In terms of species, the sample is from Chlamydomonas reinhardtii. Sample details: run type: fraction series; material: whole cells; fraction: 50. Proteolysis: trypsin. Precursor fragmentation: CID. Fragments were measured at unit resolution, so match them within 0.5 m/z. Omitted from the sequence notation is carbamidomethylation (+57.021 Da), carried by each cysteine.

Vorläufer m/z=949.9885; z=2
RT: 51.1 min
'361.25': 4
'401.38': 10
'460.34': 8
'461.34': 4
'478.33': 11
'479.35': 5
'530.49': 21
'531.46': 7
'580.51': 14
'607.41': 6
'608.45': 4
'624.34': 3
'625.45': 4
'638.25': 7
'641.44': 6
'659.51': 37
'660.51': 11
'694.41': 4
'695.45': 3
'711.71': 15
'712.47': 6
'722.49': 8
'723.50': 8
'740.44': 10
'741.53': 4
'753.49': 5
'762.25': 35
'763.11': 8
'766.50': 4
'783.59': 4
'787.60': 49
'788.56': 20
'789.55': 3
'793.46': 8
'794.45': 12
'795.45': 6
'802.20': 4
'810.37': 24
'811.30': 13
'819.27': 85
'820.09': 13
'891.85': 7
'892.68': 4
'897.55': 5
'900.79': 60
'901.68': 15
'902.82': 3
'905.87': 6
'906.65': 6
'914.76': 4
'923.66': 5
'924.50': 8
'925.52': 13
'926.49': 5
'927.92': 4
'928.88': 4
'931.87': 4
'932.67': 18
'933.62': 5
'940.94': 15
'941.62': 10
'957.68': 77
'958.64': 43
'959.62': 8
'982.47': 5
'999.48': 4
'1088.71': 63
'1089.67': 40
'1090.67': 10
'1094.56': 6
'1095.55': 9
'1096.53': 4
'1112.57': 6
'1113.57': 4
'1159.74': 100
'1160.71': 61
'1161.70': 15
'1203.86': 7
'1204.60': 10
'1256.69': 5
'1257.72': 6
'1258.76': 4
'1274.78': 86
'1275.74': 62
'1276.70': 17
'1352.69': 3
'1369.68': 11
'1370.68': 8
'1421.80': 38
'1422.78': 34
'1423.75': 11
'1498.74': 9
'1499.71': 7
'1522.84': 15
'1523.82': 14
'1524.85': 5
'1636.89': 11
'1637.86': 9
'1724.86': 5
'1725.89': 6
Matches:
1. VYNTFDAMGLKEELLR - 99%
Modified residues: none
Formula: C85H135N21O26S
Calculated monoisotopic mass: 1897.9608 Da
Precursor mass error: +0.9 ppm
Observed mass: 1897.962 Da
Explained peaks:
ion	m/z
y3	401.38
b4-H2O	460.34
b4	478.33
y4	530.49
y4 13C	531.46
y10^2	580.51
b5-H2O	607.41
b5	625.45
y5-H2O	641.44
y5	659.51
y5 13C	660.51
y12^2	711.71
b6-H2O	722.49
b6-NH3	723.50
b6	740.44
b6 13C	741.53
y13^2	762.25
a7	783.59
y6	787.60
y6 13C	788.56
b7-H2O	793.46
b7-NH3	794.45
b7-NH3 13C	795.45
y14^2	819.27
y7 or y15^2	900.79
b8-H2O	924.50
b8-NH3	925.52
b8-NH3 13C	926.49
precursor-H2O^2	940.94
y8	957.68
y8 13C	958.64
b9-NH3	982.47
b9	999.48
y9	1088.71
y9 13C	1089.67
b10-H2O	1094.56
b10-NH3	1095.55
b10-NH3 13C	1096.53
b10	1112.57
b10 13C	1113.57
y10	1159.74
y10 13C	1160.71
y11-H2O	1256.69
y11-NH3	1257.72
y11-NH3 13C	1258.76
y11	1274.78
y11 13C	1275.74
b12-NH3	1352.69
b12	1369.68
b12 13C	1370.68
y12	1421.80
y12 13C	1422.78
b13	1498.74
b13 13C	1499.71
y13	1522.84
y13 13C	1523.82
y14	1636.89
y14 13C	1637.86
b15	1724.86